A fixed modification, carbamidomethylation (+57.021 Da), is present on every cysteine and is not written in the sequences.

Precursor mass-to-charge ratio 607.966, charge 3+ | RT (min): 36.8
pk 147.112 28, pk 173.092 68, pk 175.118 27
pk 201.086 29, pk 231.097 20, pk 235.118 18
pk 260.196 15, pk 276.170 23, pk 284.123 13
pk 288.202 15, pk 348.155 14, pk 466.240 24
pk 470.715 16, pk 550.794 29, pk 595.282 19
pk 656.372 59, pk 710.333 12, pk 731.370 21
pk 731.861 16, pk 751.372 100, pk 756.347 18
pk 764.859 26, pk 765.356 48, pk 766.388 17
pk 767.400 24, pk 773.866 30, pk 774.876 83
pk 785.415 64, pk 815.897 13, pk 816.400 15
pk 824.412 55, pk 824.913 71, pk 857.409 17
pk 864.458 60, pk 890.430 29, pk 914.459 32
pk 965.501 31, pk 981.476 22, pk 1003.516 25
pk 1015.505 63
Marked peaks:
* 175.118 = y1
* 466.240 = y4
* 595.282 = y5
* 751.372 = y7
* 864.458 = y8
* 965.501 = y9
* 773.866 = y14²⁺
* 276.170 = b2
* 764.859 = y14-H2O²⁺
* 765.356 = y14-NH3²⁺
* 470.715 = b8-H2O²⁺
Rank 1: FKQDSNHTIGVEFGSR
Posterior probability: 0.90
Formula: C79H120N24O26; Monoisotopic mass: 1820.8806 Da; Explained intensity: 31%; Bonds covered: 7 of 15; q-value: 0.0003; Order taken from the database: F1-K2, Q3-H7, G10-V11, F13-S15
Probably co-isolated: AETEEGPDVLR/2 at m/z 608.29, with b2 201.086, y2 288.202, y6 656.372, y7 785.415, y8 914.459, y9 1015.505

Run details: Biological source: Homo sapiens. Sample conditions: material: retinal pigment epithelium, organelle-enriched fraction; clinical group: no AMD (Minnesota Grading System stage 1). Enzyme used for proteolysis: trypsin. Which instrument? Orbitrap Fusion Lumos.